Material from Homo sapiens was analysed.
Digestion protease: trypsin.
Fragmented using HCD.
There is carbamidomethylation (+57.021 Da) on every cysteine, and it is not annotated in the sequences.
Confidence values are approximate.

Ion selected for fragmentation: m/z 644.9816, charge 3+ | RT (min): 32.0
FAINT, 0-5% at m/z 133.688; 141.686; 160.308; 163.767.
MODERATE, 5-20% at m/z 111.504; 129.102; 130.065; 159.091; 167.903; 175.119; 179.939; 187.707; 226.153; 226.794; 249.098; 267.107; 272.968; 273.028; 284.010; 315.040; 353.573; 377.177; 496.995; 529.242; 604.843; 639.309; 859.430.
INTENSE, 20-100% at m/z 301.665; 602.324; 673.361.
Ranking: {"EHNGHITGIDWAPKSDR": "90%"}
Modified residues: none; Molecular formula: C83H125N27O27; Intensity explained: 62%; Bond coverage: 5 of 16; Source protein: Actin-related protein 2/3 complex subunit 1A (ARPC1A, Q92747); Location: 50-66
Peaks accounted for: 175.119 = y1+, 377.177 = y3+, 602.324 = y5+, 301.665 = y5++, 673.361 = y6+, 267.107 = b2+, 249.098 = b2-H2O+, 529.242 = b10-NH3++, 639.309 = precursor-NH3+++, 226.153 = int(PK), 159.091 = Imm-W